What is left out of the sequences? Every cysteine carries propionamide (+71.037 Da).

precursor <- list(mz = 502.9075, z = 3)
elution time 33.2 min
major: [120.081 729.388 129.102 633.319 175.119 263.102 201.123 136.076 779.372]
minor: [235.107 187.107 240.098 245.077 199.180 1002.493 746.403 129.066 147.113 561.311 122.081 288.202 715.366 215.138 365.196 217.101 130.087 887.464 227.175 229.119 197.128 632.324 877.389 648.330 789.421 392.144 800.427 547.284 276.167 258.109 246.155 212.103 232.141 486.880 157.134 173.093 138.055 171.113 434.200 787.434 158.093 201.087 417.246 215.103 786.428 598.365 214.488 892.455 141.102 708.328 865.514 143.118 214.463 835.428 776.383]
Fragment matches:
* 175.119 = y1
* 246.155 = y2
* 729.388 = y6
* 365.196 = y6++
* 800.427 = y7
* 887.464 = y8
* 1002.493 = y9
* 263.102 = b2
* 392.144 = b3
* 158.093 = y1-NH3
* 235.107 = a2
* 120.081 = Imm-F
Top hit: FDEIDSAPEEKAR, 99%
Modifications: none; Chemical formula: C64H99N17O25; Calculated mass: 1505.6998 Da; Cleavages seen: 8 of 12; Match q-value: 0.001

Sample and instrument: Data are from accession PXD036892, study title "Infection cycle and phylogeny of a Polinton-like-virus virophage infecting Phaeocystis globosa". The sample: method: Q Exactive HF. For digestion, trypsin was used. The experiment used HCD for fragmentation.